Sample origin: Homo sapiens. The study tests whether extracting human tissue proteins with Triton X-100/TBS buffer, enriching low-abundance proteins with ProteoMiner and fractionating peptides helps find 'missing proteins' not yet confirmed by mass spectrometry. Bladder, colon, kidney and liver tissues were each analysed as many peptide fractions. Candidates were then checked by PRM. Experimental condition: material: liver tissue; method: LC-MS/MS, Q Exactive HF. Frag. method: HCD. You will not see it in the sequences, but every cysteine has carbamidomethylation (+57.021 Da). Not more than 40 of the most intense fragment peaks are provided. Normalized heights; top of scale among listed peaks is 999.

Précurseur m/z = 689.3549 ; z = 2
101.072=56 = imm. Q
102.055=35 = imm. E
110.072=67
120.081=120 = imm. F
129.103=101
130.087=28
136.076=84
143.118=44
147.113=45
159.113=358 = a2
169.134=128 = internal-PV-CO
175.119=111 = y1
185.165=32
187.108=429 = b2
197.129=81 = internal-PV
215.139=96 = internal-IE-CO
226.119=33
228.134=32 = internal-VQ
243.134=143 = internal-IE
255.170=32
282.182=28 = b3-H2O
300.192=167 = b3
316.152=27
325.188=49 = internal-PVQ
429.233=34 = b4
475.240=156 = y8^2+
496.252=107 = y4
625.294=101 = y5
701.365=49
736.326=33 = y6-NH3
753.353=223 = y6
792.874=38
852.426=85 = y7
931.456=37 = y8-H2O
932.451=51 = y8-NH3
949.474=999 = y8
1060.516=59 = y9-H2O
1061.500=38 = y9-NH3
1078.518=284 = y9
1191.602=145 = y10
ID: SVIEPVQESSFR
Estimated confidence: confident
Modifications: none
Formula: C60H96N16O21
Monoisotopic mass: 1376.6936 Da
Precursor mass error: +1.2 ppm
Intensity explained: 88%
Bond coverage: 8 of 11
Organism: Homo sapiens
Measured neutral mass: 1376.695 Da
Residues whose order the peaks leave open: S1-V2, S9-F11